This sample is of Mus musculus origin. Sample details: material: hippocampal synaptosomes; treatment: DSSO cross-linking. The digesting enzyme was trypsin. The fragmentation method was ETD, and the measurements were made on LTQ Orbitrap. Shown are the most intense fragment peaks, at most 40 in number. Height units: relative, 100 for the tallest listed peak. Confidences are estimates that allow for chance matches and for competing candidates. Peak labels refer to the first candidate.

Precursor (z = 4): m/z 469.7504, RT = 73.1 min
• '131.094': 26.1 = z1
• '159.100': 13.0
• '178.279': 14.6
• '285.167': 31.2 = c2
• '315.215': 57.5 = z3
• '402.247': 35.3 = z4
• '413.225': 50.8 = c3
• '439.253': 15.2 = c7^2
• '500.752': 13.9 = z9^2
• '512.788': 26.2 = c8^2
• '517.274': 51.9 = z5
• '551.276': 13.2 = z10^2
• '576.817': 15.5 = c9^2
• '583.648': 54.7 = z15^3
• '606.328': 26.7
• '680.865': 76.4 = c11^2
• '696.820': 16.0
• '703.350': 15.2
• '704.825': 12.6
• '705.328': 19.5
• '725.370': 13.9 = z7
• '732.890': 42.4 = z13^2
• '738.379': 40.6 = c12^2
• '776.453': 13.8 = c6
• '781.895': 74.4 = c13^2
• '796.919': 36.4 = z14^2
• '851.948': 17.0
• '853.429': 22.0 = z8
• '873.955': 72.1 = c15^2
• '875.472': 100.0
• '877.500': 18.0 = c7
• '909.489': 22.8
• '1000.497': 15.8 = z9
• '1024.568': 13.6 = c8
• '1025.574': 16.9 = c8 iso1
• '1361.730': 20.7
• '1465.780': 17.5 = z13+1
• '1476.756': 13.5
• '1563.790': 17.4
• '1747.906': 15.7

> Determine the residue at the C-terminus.
Lysine, written K.

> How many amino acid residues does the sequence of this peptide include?
The peptide has 16 residues.

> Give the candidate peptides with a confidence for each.
(pyro)-QRQLIHTFQAHDSAIK, probability 0.99

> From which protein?
DmX-like protein 2 (Dmxl2, Q8BPN8), residues 2927 to 2942.

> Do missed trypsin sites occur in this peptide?
1 found, after R2.

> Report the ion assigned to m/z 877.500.
m/z 877.500 represents c7, namely the first 7 residues (QRQLIHT), charge 1+.

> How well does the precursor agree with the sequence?
Calculated m/z: 469.7511; error: -1.4 ppm.